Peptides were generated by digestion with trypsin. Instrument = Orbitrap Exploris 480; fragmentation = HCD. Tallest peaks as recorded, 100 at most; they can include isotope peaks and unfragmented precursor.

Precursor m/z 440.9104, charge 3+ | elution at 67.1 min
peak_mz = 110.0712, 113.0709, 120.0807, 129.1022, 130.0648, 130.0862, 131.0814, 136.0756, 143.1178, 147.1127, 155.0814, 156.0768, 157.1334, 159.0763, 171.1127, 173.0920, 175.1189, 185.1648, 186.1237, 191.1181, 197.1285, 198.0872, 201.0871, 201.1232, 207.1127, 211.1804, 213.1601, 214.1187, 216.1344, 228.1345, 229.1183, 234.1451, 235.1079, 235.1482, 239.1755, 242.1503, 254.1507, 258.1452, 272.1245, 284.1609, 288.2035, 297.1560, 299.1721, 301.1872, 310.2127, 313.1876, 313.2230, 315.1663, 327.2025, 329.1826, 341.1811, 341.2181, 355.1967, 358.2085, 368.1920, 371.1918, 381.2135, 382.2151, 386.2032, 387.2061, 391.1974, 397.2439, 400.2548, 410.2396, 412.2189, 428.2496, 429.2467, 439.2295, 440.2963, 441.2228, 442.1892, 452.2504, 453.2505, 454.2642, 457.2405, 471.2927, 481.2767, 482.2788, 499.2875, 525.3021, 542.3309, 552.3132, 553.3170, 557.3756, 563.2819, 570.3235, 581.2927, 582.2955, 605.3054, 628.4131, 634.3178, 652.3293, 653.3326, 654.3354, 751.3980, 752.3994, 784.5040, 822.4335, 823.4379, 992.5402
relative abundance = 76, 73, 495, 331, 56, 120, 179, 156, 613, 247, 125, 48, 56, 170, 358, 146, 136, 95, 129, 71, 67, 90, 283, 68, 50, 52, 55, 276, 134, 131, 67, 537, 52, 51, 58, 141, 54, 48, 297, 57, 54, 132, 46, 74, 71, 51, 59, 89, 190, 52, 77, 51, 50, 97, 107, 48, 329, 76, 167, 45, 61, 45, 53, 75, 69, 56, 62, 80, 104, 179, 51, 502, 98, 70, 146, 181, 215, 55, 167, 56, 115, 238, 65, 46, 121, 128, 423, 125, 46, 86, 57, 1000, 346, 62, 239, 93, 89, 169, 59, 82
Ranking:
- ASGIGLAVAEAFSK (prob. 99%)
Precursor mass error: +0.6 ppm; Explained intensity: 72%; Bonds covered: 11 of 13; Observed mass: 1319.709 Da; Peptide ends: one end was not made by the enzyme
Fragment assignments:
| m/z | ion |
|---|---|
| 147.1127 | y(1) |
| 234.1451 | y(2) |
| 381.2135 | y(3) |
| 452.2504 | y(4) |
| 581.2927 | y(5) |
| 652.3293 | y(6) |
| 751.3980 | y(7) |
| 822.4335 | y(8) |
| 992.5402 | y(10) |
| 159.0763 | b(2) |
| 329.1826 | b(4) |
| 386.2032 | b(5) |
| 499.2875 | b(6) |
| 570.3235 | b(7) |
| 129.1022 | y(1)-H2O |
| 130.0862 | y(1)-NH3 |
| 216.1344 | y(2)-H2O |
| 563.2819 | y(5)-H2O |
| 634.3178 | y(6)-H2O |
| 198.0872 | b(3)-H2O |
| 368.1920 | b(5)-H2O |
| 481.2767 | b(6)-H2O |
| 552.3132 | b(7)-H2O |
| 131.0814 | a(2) |
| 301.1872 | a(4) |
| 358.2085 | a(5) |
| 471.2927 | a(6) |
| 542.3309 | a(7) |
| 143.1178 | int(GI-CO) |
| 171.1127 | int(GI) |
| 173.0920 | int(AE-CO) |
| 201.0871 | int(AE) |
| 207.1127 | int(FS-CO) |
| 228.1345 | int(GIG) |
| 235.1079 | int(FS) |
| 242.1503 | int(GLA) |
| 258.1452 | int(SGI) |
| 272.1245 | int(AEA) |
| 315.1663 | int(SGIG) |
| 341.2181 | int(GIGL) |
| 371.1918 | int(AVAE) |
| 120.0807 | Imm-F |
| 235.1482 | y(2) isotope |
| 382.2151 | y(3) isotope |
| 387.2061 | b(5) isotope |
| 453.2505 | y(4) isotope |
| 482.2788 | b(6)-H2O isotope |
| 553.3170 | b(7)-H2O isotope |
| 582.2955 | y(5) isotope |
| 653.3326 | y(6) isotope |
| 654.3354 | y(6) 2nd isotope |
| 752.3994 | y(7) isotope |
| 823.4379 | y(8) isotope |